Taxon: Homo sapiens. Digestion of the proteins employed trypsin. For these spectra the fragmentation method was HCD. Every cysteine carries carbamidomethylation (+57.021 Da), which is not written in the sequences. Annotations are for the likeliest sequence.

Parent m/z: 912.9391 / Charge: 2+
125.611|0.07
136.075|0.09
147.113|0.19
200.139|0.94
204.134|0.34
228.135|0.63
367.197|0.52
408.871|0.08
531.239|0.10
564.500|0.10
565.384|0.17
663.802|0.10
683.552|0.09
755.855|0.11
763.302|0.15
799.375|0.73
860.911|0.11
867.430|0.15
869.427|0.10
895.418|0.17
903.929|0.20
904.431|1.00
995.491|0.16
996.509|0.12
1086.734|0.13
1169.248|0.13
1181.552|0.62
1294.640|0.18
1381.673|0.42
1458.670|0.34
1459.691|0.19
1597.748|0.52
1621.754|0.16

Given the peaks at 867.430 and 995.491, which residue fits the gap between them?
Difference 128.061, in line with glutamine (Q) (residue mass 128.059).

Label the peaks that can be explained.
{"147.113": "y1 +K", "204.134": "y2 +G", "367.197": "y3 +Y", "867.430": "y7", "995.491": "y8 +Q", "1181.552": "y10 +GE", "1294.640": "y11 +L", "1381.673": "y12 +S", "755.855": "y13++ +E", "1597.748": "y14 +S", "799.375": "y14++", "228.135": "b2 +NI", "531.239": "b5 +SES", "1458.670": "b13", "1621.754": "b14 +Y", "200.139": "a2", "903.929": "p-H2O++", "904.431": "p-NH3++", "136.075": "immonium Y"}

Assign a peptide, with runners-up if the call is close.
{"NISESLGEQNRTEYGK": "firm, 99%"}

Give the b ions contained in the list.
b2, b5, b13 and b14.

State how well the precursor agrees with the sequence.
Error in ppm: -0.7 (calculated m/z 912.9398).